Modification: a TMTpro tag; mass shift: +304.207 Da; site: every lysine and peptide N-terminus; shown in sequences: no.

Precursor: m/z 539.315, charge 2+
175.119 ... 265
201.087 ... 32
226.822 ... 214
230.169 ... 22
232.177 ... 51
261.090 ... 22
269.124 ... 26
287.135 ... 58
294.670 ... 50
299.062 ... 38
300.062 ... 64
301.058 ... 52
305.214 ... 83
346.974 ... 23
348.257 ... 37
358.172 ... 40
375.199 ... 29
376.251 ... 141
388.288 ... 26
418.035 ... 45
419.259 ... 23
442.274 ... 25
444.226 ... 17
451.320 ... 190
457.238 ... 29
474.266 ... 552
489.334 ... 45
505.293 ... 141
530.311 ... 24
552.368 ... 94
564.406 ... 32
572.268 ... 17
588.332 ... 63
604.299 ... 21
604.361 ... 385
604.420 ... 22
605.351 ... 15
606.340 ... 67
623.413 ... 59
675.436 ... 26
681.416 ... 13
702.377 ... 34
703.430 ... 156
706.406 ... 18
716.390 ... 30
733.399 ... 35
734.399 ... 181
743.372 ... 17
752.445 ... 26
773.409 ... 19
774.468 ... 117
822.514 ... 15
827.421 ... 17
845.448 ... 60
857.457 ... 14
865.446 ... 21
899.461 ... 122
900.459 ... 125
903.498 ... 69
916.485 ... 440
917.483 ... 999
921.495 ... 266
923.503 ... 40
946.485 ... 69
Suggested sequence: AIDVAER [99%]
Mods: only the fixed ones; Elemental formula: C40[13C]7H81N11[15N]2O15; Theoretical neutral mass: 1076.6151 Da; Explained intensity: 34%; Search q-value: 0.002
Assigned peaks:
175.119 ... 265 <y1+>
201.087 ... 32 <?>
226.822 ... 214 <?>
230.169 ... 22 <?>
232.177 ... 51 <?>
261.090 ... 22 <?>
269.124 ... 26 <?>
287.135 ... 58 <y2-NH3+>
294.670 ... 50 <?>
299.062 ... 38 <?>
300.062 ... 64 <?>
301.058 ... 52 <?>
305.214 ... 83 <cleaved tag>
346.974 ... 23 <?>
348.257 ... 37 <a1+>
358.172 ... 40 <y3-NH3+>
375.199 ... 29 <y3+>
376.251 ... 141 <b1+>
388.288 ... 26 <?>
418.035 ... 45 <?>
419.259 ... 23 <?>
442.274 ... 25 <?>
444.226 ... 17 <?>
451.320 ... 190 <?>
457.238 ... 29 <y4-NH3+>
474.266 ... 552 <y4+>
489.334 ... 45 <b2+>
505.293 ... 141 <?>
530.311 ... 24 <parent-H2O++>
552.368 ... 94 <?>
564.406 ... 32 <?>
572.268 ... 17 <y5-NH3+>
588.332 ... 63 <?>
604.299 ... 21 <?>
604.361 ... 385 <b3+>
604.420 ... 22 <?>
605.351 ... 15 <?>
606.340 ... 67 <?>
623.413 ... 59 <?>
675.436 ... 26 <a4+>
681.416 ... 13 <?>
702.377 ... 34 <y6+>
703.430 ... 156 <b4+>
706.406 ... 18 <?>
716.390 ... 30 <?>
733.399 ... 35 <?>
734.399 ... 181 <?>
743.372 ... 17 <?>
752.445 ... 26 <?>
773.409 ... 19 <?>
774.468 ... 117 <b5+>
822.514 ... 15 <?>
827.421 ... 17 <?>
845.448 ... 60 <?>
857.457 ... 14 <?>
865.446 ... 21 <?>
899.461 ... 122 <?>
900.459 ... 125 <?>
903.498 ... 69 <?>
916.485 ... 440 <?>
917.483 ... 999 <?>
921.495 ... 266 <?>
923.503 ... 40 <?>
946.485 ... 69 <?>

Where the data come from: The digest was prepared with trypsin. MS used: Orbitrap Fusion Lumos.